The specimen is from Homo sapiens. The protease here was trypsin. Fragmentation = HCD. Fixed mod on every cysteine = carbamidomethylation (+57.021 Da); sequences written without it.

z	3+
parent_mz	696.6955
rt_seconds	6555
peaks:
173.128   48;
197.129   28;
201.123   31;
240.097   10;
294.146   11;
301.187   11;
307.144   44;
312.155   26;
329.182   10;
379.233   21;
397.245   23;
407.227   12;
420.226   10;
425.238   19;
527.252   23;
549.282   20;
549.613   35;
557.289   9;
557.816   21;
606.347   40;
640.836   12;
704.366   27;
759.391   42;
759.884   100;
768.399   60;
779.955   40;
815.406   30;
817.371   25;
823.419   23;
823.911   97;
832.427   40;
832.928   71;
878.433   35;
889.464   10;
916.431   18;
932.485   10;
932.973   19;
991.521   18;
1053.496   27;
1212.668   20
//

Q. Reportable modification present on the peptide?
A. Yes (cyclisation to pyroglutamate on the N-terminus).

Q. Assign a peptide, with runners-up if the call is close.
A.
1. [Gln->pyro-Glu]-QISLQQQLIHVMEHICK | near certain

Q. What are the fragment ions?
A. 173.13 (IS-CO internal) | 197.13 (a2) | 201.12 (IS internal) | 294.15 (b3-H2O) | 307.14 (y2) | 312.16 (b3) | 329.18 (SLQ internal) | 397.25 (a4) | 407.23 (b4-H2O) | 420.23 (y3) | 425.24 (b4) | 527.25 (y8++) | 557.29 (y4) | 704.37 (y11++) | 759.39 (y12-H2O++) | 759.88 (y12-NH3++) | 768.40 (y12++) | 817.37 (y6) | 823.42 (y13-H2O++) | 823.91 (y13-NH3++) | 832.43 (y13++) | 832.93 (y13++ isotope) | 916.43 (y7) | 932.49 (y15++) | 1053.50 (y8)

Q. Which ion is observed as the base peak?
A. Identity of m/z 759.884: y12-NH3++ - the last 12 residues (QQLIHVMEHICK), charge 2+ after loss of ammonia.

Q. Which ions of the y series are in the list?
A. y2, y3, y4, y6, y7, y8, y11, y12, y13 and y15.

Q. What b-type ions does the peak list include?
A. b3 and b4.

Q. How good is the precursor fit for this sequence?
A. The calculated m/z comes out at 696.6958, for an error of -0.4 ppm.